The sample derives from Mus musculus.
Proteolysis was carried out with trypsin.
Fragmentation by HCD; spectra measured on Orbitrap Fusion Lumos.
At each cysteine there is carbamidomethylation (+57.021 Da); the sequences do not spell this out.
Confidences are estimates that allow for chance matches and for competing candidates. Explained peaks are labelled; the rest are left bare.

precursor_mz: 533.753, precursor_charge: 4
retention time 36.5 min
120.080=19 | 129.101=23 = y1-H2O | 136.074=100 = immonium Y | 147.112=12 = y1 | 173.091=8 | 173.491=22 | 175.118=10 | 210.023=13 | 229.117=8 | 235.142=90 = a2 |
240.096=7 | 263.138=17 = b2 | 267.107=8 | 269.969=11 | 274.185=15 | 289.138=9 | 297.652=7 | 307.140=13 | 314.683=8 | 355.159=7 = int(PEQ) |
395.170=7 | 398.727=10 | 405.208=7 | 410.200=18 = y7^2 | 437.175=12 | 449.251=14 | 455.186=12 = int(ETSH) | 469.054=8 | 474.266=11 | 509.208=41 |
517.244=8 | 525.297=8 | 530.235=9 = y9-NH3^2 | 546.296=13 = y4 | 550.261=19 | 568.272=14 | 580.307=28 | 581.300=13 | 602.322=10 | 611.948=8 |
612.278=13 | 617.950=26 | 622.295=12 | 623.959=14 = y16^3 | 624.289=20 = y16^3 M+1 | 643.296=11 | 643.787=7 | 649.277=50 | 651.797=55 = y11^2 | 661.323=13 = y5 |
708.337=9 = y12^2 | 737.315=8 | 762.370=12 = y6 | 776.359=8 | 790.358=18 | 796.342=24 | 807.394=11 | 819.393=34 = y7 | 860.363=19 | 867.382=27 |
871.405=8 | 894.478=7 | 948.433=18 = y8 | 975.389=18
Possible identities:
1. YVETSHLPEQEGTDENRK | 99%
Explained intensity: 42%
Cleavages seen: 9 of 17
Probably mixed in: EAAFDETER (2+, m/z 534.24): 175.118: y1, 405.208: y3, 649.277: y5, 796.342: y6, 867.382: y7